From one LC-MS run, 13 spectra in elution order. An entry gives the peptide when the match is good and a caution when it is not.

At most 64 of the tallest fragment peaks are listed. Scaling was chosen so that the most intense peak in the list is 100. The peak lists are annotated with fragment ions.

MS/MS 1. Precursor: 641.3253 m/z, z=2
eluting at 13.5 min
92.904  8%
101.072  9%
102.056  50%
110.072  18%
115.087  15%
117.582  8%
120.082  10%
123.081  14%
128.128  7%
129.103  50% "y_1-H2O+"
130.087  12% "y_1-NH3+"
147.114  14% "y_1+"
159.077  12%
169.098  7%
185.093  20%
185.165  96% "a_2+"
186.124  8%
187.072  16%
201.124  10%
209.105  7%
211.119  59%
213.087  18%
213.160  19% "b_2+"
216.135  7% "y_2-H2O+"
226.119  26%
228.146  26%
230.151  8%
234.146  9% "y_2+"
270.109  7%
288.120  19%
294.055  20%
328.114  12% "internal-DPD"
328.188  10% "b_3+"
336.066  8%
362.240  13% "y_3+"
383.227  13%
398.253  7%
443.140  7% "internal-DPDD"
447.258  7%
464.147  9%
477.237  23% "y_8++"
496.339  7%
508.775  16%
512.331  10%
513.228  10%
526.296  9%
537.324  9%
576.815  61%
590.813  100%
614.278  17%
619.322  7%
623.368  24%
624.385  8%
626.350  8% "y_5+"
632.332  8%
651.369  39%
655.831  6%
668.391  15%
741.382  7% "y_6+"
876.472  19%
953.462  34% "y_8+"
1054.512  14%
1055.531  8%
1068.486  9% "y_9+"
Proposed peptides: {"VIDPDDYTKSK selected as M+1": "almost certain"}

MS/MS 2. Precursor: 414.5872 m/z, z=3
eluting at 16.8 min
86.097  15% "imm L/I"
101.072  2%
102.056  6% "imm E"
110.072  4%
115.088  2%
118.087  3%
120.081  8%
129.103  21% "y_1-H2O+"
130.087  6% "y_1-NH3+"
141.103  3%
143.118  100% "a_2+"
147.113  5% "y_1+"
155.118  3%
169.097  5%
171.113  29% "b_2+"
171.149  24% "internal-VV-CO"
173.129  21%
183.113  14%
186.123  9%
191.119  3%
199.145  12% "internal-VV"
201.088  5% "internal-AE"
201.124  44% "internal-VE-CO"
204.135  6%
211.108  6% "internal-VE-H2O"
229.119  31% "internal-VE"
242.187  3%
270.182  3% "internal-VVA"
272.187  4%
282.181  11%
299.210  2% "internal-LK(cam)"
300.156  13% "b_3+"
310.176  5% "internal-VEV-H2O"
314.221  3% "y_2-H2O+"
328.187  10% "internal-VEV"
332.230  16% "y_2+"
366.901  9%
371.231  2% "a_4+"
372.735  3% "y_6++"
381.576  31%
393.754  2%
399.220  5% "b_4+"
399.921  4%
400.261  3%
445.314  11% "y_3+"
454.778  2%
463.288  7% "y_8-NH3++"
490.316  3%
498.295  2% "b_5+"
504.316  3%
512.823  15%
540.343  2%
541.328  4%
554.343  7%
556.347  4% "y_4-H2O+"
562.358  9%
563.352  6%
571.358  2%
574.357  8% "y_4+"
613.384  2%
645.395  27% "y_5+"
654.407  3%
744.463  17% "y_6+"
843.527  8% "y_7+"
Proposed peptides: {"AVEVVVAELK(cam)K": "more likely than not"}

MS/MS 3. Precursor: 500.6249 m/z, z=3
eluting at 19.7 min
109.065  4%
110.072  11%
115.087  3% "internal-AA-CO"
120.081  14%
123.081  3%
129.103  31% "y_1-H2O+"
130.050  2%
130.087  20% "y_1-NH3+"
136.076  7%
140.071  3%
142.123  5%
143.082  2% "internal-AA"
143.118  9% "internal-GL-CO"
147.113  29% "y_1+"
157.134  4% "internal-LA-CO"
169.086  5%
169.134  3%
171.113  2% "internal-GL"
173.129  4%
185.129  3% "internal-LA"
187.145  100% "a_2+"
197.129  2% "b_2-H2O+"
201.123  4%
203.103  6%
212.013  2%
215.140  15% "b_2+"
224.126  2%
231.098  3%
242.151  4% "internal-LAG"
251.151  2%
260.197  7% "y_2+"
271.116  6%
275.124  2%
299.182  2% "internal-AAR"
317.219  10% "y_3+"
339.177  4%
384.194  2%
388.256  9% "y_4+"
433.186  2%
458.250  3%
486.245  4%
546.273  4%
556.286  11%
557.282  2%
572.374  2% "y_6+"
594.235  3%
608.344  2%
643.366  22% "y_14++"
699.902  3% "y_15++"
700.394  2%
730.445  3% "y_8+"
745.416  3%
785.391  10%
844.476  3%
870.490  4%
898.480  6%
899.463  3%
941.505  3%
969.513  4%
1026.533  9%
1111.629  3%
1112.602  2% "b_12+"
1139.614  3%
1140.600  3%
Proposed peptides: {"TLAARAADGTALAGLK": "almost certain"}

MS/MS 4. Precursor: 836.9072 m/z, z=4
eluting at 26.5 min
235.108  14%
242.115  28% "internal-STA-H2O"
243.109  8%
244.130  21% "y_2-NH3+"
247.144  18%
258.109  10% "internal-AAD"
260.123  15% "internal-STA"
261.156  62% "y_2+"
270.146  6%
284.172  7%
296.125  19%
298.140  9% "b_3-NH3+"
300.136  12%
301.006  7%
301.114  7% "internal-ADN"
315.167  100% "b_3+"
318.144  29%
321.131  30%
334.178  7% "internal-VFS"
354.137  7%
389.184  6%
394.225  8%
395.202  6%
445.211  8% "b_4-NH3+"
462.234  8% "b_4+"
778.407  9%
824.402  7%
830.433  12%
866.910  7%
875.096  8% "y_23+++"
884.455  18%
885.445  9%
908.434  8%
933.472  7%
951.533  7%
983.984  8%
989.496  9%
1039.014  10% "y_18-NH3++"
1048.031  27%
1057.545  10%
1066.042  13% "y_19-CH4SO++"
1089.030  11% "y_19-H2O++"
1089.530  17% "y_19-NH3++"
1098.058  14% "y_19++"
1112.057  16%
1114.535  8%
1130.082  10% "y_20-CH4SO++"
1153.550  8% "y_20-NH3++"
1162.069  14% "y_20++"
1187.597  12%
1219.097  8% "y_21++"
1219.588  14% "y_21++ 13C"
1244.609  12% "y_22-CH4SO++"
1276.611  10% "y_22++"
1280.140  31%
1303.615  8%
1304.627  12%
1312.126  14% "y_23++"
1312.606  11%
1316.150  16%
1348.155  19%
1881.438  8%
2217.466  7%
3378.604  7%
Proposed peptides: {"SQVFSTAADNQTAVTIRVFQGEREM(ox)ANDNK selected as M+1": "highly likely"}

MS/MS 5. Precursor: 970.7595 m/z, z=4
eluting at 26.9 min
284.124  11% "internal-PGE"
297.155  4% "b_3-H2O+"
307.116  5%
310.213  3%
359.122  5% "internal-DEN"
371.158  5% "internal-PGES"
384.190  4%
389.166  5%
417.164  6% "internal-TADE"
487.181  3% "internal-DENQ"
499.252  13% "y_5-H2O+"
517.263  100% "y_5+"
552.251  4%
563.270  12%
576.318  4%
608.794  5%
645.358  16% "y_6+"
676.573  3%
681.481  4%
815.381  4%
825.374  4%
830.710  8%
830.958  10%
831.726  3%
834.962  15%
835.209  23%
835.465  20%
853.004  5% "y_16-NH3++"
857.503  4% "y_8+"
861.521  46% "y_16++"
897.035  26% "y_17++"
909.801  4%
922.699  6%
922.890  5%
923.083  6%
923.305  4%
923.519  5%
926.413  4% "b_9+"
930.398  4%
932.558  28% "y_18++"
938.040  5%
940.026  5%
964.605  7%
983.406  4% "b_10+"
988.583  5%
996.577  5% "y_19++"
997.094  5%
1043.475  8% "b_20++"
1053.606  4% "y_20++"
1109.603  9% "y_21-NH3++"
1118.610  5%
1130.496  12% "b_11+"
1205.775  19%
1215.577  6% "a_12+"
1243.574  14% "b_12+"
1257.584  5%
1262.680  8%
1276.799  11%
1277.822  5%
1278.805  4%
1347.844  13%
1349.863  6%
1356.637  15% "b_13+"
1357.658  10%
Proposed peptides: {"VTNNSSGEHGFLLTADENQAAPTVLRAQVVLKPGESK selected as M+2": "highly likely"}

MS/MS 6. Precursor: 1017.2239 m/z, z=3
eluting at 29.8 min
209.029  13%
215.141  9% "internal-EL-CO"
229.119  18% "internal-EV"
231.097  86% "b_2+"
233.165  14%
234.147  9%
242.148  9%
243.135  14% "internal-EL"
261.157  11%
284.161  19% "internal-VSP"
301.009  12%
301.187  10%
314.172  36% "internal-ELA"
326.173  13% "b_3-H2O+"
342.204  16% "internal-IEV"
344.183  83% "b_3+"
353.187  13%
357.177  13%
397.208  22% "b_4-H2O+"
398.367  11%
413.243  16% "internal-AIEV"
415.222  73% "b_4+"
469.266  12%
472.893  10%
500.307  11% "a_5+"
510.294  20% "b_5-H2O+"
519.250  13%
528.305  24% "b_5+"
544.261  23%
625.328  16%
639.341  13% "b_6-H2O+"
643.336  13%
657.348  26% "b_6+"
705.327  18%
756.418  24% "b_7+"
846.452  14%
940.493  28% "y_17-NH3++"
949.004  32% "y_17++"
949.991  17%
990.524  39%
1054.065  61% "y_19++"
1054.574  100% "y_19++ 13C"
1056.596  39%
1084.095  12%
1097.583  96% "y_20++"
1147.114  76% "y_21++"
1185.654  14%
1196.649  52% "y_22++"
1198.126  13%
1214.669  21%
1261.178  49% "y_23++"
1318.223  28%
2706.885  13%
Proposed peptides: {"TELAIEVVSPLPPLQYRASSSTYGVSRK selected as M+1": "highly likely"}

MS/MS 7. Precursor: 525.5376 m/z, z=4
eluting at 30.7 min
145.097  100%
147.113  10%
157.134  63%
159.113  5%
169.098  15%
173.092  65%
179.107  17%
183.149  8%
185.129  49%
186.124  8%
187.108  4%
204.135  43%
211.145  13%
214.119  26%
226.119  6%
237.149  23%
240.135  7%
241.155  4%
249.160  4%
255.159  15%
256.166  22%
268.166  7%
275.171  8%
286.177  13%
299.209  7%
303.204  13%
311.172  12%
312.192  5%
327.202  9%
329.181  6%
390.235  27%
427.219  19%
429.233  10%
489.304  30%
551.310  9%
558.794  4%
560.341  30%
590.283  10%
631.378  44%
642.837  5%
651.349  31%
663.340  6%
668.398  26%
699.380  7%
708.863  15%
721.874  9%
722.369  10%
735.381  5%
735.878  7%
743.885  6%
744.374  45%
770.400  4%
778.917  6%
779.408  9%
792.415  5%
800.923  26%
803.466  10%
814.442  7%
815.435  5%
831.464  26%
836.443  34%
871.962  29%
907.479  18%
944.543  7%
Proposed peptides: unassigned

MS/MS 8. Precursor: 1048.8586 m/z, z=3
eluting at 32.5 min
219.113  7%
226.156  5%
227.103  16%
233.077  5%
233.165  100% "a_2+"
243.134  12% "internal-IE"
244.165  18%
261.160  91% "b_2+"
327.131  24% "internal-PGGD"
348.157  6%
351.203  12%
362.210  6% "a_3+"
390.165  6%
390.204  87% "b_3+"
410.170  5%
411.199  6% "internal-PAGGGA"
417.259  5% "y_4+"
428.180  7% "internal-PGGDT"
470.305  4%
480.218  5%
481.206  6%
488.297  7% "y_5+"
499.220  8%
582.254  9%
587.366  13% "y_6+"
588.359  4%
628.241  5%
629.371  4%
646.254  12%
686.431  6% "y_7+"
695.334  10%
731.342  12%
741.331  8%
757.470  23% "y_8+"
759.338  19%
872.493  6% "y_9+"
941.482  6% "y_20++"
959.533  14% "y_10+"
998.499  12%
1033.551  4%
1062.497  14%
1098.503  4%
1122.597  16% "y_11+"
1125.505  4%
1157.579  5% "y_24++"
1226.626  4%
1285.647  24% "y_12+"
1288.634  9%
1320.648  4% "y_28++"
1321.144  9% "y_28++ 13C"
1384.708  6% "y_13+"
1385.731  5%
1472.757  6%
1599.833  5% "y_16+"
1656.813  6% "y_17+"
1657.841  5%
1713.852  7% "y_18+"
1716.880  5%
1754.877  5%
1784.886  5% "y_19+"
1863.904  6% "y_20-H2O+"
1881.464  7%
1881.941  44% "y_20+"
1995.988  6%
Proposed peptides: {"FIEIPGGDTAM(ox)LPAGGGASVYYSDAVVARGGK selected as M+2": "almost certain"}

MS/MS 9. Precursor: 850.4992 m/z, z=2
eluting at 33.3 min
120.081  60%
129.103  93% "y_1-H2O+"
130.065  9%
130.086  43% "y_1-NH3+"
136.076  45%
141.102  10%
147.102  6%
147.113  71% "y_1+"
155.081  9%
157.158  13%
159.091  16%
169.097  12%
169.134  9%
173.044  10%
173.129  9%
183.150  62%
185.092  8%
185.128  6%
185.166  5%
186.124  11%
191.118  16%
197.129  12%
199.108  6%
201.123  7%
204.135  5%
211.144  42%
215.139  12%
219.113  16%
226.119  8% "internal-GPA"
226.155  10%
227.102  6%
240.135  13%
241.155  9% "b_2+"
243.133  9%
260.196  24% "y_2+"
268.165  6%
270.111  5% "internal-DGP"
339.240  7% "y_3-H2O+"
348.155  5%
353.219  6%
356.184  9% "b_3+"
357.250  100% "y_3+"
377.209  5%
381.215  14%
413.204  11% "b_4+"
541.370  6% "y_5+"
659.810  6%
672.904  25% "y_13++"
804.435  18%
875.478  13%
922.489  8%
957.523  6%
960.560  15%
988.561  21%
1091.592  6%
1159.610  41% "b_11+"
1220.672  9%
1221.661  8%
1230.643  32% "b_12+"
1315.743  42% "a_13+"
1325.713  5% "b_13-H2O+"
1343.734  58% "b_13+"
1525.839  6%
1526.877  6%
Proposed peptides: {"(fo)-VLDGPAPRPLDALPIK": "highly likely"}

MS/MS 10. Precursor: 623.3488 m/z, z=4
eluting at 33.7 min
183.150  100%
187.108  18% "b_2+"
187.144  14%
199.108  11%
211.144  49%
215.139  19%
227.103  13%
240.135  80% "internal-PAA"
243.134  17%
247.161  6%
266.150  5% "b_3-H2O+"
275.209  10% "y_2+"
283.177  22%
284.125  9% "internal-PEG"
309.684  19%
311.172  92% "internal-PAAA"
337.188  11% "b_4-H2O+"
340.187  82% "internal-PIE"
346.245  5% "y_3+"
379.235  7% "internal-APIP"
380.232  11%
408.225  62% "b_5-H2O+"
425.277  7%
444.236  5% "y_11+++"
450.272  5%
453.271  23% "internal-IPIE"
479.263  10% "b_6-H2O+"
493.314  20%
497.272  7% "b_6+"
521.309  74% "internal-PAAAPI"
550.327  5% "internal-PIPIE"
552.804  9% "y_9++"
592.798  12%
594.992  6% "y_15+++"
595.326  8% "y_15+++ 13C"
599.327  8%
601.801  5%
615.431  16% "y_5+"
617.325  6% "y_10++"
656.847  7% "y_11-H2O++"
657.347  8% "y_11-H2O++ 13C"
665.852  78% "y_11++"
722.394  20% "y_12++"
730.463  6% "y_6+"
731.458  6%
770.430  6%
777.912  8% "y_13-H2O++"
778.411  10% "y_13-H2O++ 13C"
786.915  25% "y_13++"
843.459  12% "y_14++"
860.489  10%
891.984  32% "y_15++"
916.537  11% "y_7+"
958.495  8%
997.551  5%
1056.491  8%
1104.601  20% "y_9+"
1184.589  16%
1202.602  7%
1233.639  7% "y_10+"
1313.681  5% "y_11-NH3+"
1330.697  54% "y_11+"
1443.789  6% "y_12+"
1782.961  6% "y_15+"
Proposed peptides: {"SVPAAAPIPIELPEGMWDRIAKK selected as M+1": "almost certain"}

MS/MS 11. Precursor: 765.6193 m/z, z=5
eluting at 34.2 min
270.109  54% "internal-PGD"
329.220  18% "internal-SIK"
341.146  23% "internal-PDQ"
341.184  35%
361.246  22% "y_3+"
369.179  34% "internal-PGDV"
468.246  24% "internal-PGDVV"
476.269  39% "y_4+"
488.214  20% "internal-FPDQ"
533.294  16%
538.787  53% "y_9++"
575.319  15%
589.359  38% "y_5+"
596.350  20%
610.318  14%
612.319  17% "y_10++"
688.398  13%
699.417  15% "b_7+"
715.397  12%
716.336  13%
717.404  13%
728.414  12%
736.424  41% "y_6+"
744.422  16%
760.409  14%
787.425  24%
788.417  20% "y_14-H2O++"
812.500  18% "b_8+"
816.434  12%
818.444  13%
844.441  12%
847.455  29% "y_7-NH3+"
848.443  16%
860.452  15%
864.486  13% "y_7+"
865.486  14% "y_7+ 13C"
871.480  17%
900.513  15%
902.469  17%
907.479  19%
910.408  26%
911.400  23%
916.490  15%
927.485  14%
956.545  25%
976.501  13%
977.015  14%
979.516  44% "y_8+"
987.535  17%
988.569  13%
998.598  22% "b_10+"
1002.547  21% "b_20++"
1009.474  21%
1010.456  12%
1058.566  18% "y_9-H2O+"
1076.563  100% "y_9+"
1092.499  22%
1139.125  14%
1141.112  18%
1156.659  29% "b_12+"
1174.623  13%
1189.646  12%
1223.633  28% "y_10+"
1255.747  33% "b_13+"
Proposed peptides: {"SLGVSRVISVSAVGSM(ox)KESIKPGDVVFPDQFIDLTK selected as M+2": "highly likely"}

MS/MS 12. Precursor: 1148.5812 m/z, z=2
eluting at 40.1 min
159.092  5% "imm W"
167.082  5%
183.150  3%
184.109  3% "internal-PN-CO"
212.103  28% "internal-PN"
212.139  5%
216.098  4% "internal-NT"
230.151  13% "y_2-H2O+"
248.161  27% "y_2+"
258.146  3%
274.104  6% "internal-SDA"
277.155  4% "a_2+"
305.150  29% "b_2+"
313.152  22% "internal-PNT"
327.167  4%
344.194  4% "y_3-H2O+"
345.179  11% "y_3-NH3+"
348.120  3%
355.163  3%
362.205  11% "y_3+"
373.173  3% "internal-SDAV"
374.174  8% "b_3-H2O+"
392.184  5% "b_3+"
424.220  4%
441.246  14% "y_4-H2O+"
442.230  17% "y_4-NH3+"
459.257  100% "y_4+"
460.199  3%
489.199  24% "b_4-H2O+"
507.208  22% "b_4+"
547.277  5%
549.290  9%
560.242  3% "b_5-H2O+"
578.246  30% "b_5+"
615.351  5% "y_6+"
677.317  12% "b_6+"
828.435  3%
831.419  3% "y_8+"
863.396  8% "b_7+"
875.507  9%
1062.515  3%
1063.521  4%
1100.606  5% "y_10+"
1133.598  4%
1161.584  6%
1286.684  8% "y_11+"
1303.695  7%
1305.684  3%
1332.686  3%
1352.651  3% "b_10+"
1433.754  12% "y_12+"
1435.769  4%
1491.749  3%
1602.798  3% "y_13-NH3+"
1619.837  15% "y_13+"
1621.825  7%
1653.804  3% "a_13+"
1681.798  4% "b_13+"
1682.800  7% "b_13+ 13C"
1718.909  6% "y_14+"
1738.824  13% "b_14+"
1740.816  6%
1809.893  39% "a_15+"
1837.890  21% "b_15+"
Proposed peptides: {"(fo)-LYSDAVWFWRISEGVPNTK": "highly likely"}

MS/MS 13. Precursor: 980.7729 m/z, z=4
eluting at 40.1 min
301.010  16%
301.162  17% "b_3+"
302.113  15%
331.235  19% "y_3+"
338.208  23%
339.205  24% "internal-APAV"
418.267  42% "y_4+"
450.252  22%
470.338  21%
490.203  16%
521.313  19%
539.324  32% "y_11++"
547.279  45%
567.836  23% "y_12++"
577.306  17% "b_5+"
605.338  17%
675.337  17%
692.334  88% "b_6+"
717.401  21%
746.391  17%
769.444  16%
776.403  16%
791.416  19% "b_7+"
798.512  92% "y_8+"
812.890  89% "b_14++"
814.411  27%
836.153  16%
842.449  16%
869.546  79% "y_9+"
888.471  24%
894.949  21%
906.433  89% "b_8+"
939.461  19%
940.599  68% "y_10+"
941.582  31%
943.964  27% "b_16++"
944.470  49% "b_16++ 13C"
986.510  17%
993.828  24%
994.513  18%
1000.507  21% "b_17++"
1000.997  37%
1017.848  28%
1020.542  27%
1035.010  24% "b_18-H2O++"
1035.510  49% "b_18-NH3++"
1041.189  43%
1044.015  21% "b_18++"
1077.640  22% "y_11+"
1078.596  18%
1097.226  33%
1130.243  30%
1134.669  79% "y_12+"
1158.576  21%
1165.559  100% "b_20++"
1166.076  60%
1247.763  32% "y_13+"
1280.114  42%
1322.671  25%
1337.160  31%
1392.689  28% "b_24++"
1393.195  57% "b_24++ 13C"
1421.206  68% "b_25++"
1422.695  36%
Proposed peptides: {"GSRLYDVDGNRYLDYVLSWGPMILGHAAPAVISAIK selected as M+2": "almost certain"}

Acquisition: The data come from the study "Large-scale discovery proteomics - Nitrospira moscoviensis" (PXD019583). Source species: Nitrospira moscoviensis. Sample conditions: strain: M-1; genome: NZ_CP011801.1; material: cells; medium: NOB mineral salts medium with nitrite; setting: membrane bioreactor, steady state; extract: membrane protein fraction (DDM solubilised). Digestion of the proteins employed trypsin. The measurements were made on Q Exactive.